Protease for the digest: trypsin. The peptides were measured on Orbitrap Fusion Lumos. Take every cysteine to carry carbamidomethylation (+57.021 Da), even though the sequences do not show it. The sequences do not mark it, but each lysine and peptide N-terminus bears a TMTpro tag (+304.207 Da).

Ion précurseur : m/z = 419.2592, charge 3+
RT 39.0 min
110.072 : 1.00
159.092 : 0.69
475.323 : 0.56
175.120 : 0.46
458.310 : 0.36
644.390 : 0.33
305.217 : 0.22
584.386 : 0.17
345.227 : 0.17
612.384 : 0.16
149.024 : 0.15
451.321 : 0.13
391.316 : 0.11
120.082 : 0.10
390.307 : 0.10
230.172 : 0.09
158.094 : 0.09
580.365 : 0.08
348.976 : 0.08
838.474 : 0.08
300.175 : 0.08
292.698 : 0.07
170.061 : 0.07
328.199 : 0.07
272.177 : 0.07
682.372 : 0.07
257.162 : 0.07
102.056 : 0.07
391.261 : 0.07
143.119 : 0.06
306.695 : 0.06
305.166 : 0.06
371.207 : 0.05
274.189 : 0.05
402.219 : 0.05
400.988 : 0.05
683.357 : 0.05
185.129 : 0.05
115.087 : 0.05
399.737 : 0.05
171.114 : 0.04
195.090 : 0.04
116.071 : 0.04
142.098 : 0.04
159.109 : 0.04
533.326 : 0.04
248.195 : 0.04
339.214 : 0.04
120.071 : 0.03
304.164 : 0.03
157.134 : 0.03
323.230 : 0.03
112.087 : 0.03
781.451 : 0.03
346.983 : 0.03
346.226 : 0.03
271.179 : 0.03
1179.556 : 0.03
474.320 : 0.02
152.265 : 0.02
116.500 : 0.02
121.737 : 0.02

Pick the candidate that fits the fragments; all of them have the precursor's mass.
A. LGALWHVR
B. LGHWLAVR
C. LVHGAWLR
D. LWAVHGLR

B = LGHWLAVR. Count of matched b and y ions: 5 for A, 11 for B, 2 for C and 3 for D.

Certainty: very high
Annotated peaks:
110.072: immonium H
112.087: immonium R-NH3
143.119: internal AV-CO
157.134: internal LA-CO
158.094: y1-NH3
159.092: immonium W
171.114: internal AV
175.120: y1
185.129: internal LA
195.090: internal GH
257.162: y2-NH3
272.177: internal WL-CO
274.189: y2
300.175: internal WL
305.217: cleaved tag
306.695: b3++
328.199: y3-NH3
345.227: y3
371.207: internal WLA
390.307: a1
399.737: b4++
458.310: y4
475.323: b2
584.386: a3
612.384: b3
644.390: y5
781.451: y6
838.474: y7